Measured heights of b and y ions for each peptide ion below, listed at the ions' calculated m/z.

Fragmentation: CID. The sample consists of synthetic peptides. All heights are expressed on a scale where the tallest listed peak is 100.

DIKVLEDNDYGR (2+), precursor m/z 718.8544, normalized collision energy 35
232.140  1% y2+
357.213  6% b3+
395.204  31% y3+
456.282  36% b4+
510.231  4% y4+
569.366  14% b5+
604.799  69% y10++
624.274  24% y5+
661.341  90% y11++
698.408  11% b6+
739.301  26% y6+
813.435  10% b7+
868.343  39% y7+
927.478  5% b8+
981.427  100% y8+
1042.505  22% b9+
1080.496  50% y9+
1208.591  4% y10+

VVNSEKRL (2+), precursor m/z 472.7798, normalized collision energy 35
199.144  17% b2+
288.203  6% y2+
313.187  7% b3+
316.690  7% y5++
373.711  80% y6++
400.219  3% b4+
407.233  18% b7++
416.298  100% y3+
423.246  47% y7++
529.262  5% b5+
545.341  9% y4+
632.373  21% y5+
746.416  68% y6+
845.484  2% y7+

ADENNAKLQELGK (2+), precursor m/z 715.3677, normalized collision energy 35
204.134  4% y2+
316.114  5% b3+
317.218  26% y3+
344.205  2% y6++
372.170  3% b7++
408.253  1% y7++
428.712  15% b8++
430.157  8% b4+
443.771  3% y8++
446.261  27% y4+
500.793  23% y9++
544.200  10% b5+
557.262  22% b10++
557.814  29% y10++
574.320  40% y5+
613.804  38% b11++
615.237  55% b6+
622.336  58% y11++
642.315  18% b12++
679.849  15% y12++
687.404  100% y6+
743.332  26% b7+
815.499  5% y7+
856.416  28% b8+
886.536  6% y8+
984.474  14% b9+
1000.579  24% y9+
1113.517  13% b10+
1114.621  17% y10+
1226.601  31% b11+
1243.664  4% y11+
1283.623  13% b12+

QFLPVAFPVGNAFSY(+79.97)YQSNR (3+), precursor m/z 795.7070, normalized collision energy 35
252.630  2% y4++
276.134  5% b2+
289.162  5% y2+
376.194  28% y3+
389.218  28% b3+
455.676  2% y6++
486.271  9% b4+
499.192  7% y7++
504.252  19% y4+
572.727  43% y8++
585.340  20% b5+
608.245  14% y9++
656.377  53% b6+
665.267  18% y10++
667.316  41% y5+
693.777  34% y11++
743.312  17% y12++
803.445  56% b7+
865.372  65% y14++
900.498  39% b8+
910.345  60% y6+
950.425  9% y16++
997.378  69% y7+
998.951  100% y17++
999.566  67% b9+
1055.493  25% y18++
1056.588  19% b10+
1129.028  11% y19++
1144.446  60% y8+
1170.631  4% b11+
1215.483  7% y9+
1241.668  25% b12+
1329.526  7% y10+
1386.547  9% y11+
1388.736  6% b13+
1475.768  2% b14+
1582.669  2% y13+
1718.798  2% b15+

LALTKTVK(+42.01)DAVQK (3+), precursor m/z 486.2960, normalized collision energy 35
185.128  8% b2+
298.213  1% b3+
529.814  2% y9++
560.304  1% y5+
580.338  13% y10++
628.403  8% b6+
636.880  100% y11++
672.398  18% y12++
730.409  2% y6+

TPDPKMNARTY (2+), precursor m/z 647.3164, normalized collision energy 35
199.108  1% b2+
314.135  9% b3+
439.230  1% y3+
442.226  5% y7++
490.753  100% y8++
506.256  2% b9++
510.267  1% y4+
539.282  1% b5+
548.266  10% y9++
556.779  2% b10++
596.793  4% y10++
624.310  5% y5+
755.350  15% y6+
883.445  2% y7+
980.498  25% y8+
1095.525  2% y9+

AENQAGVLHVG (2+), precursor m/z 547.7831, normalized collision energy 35
175.108  19% y2+
201.087  14% b2+
262.663  2% y5++
312.167  35% y3+
315.130  9% b3+
326.692  1% y7++
390.722  4% y8++
425.251  64% y4+
443.188  26% b4+
447.743  73% y9++
460.733  22% b9++
510.267  32% b10++
512.265  10% y10++
514.226  52% b5+
524.319  36% y5+
571.247  11% b6+
581.341  100% y6+
652.378  74% y7+
670.315  18% b7+
780.436  12% y8+
783.400  14% b8+
894.479  27% y9+
920.458  24% b9+